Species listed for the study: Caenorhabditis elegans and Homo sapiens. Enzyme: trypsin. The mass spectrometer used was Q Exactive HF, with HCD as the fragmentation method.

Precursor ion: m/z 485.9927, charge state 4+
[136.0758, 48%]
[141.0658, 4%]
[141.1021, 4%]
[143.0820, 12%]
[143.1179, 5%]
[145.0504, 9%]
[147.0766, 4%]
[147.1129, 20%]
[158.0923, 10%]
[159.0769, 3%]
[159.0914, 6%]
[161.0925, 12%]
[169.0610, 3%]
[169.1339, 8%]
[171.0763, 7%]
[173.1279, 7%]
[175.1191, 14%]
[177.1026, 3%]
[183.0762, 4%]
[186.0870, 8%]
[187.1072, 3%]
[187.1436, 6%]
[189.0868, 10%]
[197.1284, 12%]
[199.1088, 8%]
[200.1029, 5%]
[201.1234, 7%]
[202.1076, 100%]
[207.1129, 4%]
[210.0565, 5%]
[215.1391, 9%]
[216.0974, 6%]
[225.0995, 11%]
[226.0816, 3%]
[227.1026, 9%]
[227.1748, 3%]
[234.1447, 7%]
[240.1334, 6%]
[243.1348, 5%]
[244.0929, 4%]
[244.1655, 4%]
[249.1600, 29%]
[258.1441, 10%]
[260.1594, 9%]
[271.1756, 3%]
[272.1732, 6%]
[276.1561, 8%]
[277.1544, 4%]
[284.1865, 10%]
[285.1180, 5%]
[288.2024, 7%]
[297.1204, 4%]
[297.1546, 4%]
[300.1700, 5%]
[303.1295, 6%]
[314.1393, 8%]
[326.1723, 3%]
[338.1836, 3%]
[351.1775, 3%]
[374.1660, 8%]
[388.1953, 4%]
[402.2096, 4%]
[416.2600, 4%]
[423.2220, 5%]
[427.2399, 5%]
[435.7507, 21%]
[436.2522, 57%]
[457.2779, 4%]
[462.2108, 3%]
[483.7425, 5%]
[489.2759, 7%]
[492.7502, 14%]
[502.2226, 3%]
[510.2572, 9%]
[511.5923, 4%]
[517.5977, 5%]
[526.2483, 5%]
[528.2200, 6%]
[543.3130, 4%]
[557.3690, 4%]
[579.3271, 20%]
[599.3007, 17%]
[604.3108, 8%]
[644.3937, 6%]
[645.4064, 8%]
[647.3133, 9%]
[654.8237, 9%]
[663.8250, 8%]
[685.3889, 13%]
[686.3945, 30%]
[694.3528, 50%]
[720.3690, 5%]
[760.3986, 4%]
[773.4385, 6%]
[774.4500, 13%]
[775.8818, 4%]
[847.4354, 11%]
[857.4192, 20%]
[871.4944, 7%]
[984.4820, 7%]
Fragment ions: {"y(1)": 147.11, "y(2)": 276.16, "y(3)": 423.22, "y(4)": 510.26, "y(5)": 647.31, "y(6)": 760.40, "y(7)": 847.44, "y(8)": 984.48, "y(8) 2+": 492.75, "y(11) 2+": 599.30, "y(12) 2+": 663.83, "y(13) 2+": 720.37, "b(2)": 189.09, "b(3)": 303.13, "b(4)": 374.17, "b(5)": 502.22, "y(2)-H2O": 258.14, "y(8)-H2O 2+": 483.74, "y(12)-H2O 2+": 654.82, "y(14)-NH3 2+": 775.88, "b(2)-H2O": 171.08, "b(3)-H2O": 285.12, "a(2)": 161.09, "int EGG-H2O": 226.08, "int EGG": 244.09, "int HSL": 338.18, "int GGVH": 351.18}
Top candidate: STNAQLEGGVHSLHSFEK, very strong, 99%
Formula: C83H129N25O29; Calculated monoisotopic mass: 1939.9388 Da; Precursor error: +1.5 ppm; Backbone bonds with an ion: 14 of 17; Residues whose order the peaks leave open: S1-T2, G8-V10
Likely interfering peptide: VPESPLLSK/2 at m/z 485.28, with b(2) 197.13, y(2) 234.14, b(3) 326.17, y(5) 557.37, y(6) 644.39, y(7) 773.44